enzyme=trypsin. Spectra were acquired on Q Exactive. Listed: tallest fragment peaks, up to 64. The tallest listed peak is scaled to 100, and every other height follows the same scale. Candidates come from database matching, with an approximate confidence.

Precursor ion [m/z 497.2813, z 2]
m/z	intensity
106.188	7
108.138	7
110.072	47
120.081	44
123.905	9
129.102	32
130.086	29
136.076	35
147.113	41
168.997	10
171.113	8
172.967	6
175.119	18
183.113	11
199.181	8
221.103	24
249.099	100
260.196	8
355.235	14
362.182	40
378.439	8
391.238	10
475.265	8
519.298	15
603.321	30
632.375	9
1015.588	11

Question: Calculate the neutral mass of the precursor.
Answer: Neutral mass: 992.548 Da; formula: (m/z − 1.00728) × 2.

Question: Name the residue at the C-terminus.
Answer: Lysine [K].

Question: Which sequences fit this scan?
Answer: (-17.03)-QHLIQMLK
How sure: very strong

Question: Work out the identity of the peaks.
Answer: 110.072 immonium H; 129.102 y1-18; 130.086 y1-17; 147.113 y1; 221.103 a2; 249.099 b2; 260.196 y2; 355.235 internal LIQ; 362.182 b3; 391.238 y3; 475.265 b4; 519.298 y4; 603.321 b5; 632.375 y5